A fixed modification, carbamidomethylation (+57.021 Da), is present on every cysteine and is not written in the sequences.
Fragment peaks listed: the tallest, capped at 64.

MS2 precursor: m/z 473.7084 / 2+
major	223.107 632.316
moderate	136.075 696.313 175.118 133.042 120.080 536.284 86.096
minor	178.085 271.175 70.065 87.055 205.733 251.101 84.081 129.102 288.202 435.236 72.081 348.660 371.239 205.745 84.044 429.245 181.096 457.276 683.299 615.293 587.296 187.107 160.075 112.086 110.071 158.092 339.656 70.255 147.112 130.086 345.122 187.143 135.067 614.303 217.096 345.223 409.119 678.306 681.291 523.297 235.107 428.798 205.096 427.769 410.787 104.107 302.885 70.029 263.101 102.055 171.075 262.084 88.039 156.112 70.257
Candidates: {"SYCTM(ox)IR": "99%"}
Theoretical neutral mass: 945.4048 Da | Precursor mass error: -2.7 ppm | Matched intensity: 72% | Backbone bonds with an ion: 5 of 6 | Protein: Small ribosomal subunit protein mS39 (Ptcd3, Q14C51) | Residues the ladder does not order: S1-Y2
Assigned peaks: 223.11 (a2+), 632.32 (y5-CH4SO+), 136.08 (immonium Y), 696.31 (y5+), 175.12 (y1+), 133.04 (immonium C(cam)), 536.28 (y4+), 86.10 (immonium L/I), 271.18 (y2-NH3+), 251.10 (b2+), 288.20 (y2+), 435.24 (y3+), 348.66 (y5++), 371.24 (y3-CH4SO+), 112.09 (immonium R-NH3), 158.09 (y1-NH3+), 339.66 (y5-H2O++), 409.12 (internal CTM(ox)), 678.31 (y5-H2O+), 262.08 (internal CT)

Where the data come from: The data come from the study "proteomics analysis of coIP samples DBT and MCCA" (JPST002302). Source species: Mus musculus. The sample: genotype: wild type; treatment: anti-DBT antibody pull-down. The enzyme used for digestion was trypsin. Precursors were fragmented using HCD; instrument: Q Exactive.